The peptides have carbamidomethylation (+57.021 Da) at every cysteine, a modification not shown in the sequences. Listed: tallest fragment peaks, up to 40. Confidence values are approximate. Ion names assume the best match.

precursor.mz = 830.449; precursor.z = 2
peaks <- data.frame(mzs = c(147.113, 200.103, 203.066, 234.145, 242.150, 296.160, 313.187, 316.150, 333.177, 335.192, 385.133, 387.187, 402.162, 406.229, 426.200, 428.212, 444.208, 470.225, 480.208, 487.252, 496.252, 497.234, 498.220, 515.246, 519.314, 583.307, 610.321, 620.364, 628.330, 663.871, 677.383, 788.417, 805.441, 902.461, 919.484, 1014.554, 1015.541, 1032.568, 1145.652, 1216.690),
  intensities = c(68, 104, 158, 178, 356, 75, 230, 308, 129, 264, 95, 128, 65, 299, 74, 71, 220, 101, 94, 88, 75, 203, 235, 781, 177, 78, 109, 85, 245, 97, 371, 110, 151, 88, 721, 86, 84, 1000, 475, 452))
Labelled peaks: [(147.113, "y1"), (234.145, "y2"), (335.192, "y3"), (406.229, "y4"), (519.314, "y5"), (620.364, "y6"), (677.383, "y7"), (805.441, "y8"), (919.484, "y9"), (1032.568, "y10"), (1145.652, "y11"), (1216.690, "y12"), (203.066, "b2"), (316.150, "b3"), (444.208, "b4"), (515.246, "b5"), (628.330, "b6"), (788.417, "y8-17"), (902.461, "y9-17"), (1014.554, "y10-18"), (1015.541, "y10-17"), (663.871, "y13-18^2"), (426.200, "b4-18"), (497.234, "b5-18"), (498.220, "b5-17"), (610.321, "b6-18"), (487.252, "a5"), (200.103, "internal QA"), (242.150, "internal LQ"), (313.187, "internal LQA"), (428.212, "internal DLQA")]
Best match: SDLQAIINQGTLATSK (confidence 99%)
Mods: none
Bonds covered: 14 of 15

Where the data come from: Fragmentation used: HCD. No biological sample was used; the peptides were synthesised.